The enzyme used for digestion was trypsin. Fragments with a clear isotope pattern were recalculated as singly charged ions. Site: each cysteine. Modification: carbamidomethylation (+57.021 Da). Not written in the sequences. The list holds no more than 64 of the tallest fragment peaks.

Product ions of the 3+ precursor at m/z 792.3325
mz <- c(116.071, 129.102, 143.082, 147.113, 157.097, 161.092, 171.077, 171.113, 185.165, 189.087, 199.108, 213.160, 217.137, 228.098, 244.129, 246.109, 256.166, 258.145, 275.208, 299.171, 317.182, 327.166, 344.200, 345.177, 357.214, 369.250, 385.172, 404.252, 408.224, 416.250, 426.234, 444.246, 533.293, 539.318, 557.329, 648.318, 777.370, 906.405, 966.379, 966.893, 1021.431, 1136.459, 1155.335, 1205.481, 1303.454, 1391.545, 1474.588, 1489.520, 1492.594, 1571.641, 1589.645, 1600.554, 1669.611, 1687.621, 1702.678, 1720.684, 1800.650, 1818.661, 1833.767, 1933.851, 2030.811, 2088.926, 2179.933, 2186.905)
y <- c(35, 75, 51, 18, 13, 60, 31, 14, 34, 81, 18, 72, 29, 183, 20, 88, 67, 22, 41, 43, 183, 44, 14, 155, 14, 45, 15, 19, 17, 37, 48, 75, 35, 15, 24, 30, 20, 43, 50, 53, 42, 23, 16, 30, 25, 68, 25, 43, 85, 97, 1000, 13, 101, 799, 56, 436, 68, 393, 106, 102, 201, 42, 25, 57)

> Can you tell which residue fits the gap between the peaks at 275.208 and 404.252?
Gap 129.044: glutamate (E), residue mass 129.043.

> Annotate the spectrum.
[(147.113, "y1 +K"), (275.208, "y2 +K"), (404.252, "y3 +E"), (533.293, "y4 +E"), (648.318, "y5 +D"), (777.370, "y6 +E"), (906.405, "y7 +E"), (1021.431, "y8 +D"), (1136.459, "y9 +D"), (1303.454, "y10 +S[+79.9663]"), (1489.520, "y12 +GE"), (1687.621, "y14 +PT"), (1818.661, "y15 +M"), (966.379, "y16++ +I"), (2030.811, "y17 +V"), (2186.905, "y19 +GV"), (189.087, "b2 +ST"), (246.109, "b3 +G"), (345.177, "b4 +V"), (444.246, "b5 +V"), (557.329, "b6 +I"), (129.102, "y1-H2O"), (258.145, "y4-H2O++"), (1205.481, "y10-H3PO4"), (1391.545, "y12-H3PO4"), (1492.594, "y13-H3PO4"), (1589.645, "y14-H3PO4"), (1669.611, "y14-H2O"), (1720.684, "y15-H3PO4"), (1800.650, "y15-H2O"), (1833.767, "y16-H3PO4"), (2088.926, "y19-H3PO4"), (171.077, "b2-H2O"), (228.098, "b3-H2O"), (327.166, "b4-H2O"), (426.234, "b5-H2O"), (539.318, "b6-H2O"), (161.092, "a2"), (317.182, "a4"), (416.250, "a5"), (157.097, "GV internal"), (171.113, "PT-CO internal"), (185.165, "VI-CO internal"), (199.108, "PT internal"), (213.160, "VI internal"), (256.166, "GVV internal"), (344.200, "VIM internal"), (357.214, "TGVV internal"), (369.250, "GVVI internal"), (385.172, "PTGE internal")]

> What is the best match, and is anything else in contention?
#1 STGVVIMPTGES[+79.9663]DDEEDEEKK - confident

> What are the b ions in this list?
b2, b3, b4, b5 and b6.

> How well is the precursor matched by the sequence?
A theoretical m/z of 792.3330 puts the error at -0.6 ppm.